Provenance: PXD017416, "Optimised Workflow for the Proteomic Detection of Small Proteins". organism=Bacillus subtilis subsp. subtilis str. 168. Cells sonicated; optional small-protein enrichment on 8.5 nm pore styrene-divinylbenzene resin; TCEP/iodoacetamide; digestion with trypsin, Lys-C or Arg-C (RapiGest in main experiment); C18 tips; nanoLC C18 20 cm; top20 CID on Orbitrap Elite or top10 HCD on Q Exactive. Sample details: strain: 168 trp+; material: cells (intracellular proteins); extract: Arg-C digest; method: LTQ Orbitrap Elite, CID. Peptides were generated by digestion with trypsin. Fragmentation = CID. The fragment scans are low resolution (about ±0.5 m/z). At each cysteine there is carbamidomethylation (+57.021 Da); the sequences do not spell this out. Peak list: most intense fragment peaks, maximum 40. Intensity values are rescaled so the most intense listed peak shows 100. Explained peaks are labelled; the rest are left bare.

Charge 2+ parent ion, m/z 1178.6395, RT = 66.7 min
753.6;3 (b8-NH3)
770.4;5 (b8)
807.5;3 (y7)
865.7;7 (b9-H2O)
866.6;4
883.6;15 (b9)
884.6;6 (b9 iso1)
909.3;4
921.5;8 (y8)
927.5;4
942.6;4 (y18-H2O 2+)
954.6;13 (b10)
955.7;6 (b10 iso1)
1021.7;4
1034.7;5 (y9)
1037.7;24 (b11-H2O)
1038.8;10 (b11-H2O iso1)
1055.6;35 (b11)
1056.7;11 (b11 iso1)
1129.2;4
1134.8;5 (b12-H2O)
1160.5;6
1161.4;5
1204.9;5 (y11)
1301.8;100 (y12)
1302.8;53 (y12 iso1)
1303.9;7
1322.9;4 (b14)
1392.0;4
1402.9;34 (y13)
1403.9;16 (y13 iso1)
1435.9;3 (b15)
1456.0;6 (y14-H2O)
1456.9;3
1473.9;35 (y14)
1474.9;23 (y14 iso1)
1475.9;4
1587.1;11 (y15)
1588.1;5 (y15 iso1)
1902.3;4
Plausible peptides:
* GVQGISDLIATPGLINLDFADVK, very likely
Calculated mass: 2355.2686 Da
Error: -1.8 ppm
Bonds covered: 8 of 22
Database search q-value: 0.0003
Neutral mass: 2355.264 Da
Order not shown by the fragments: G1-L8, G13-L14, L17-K23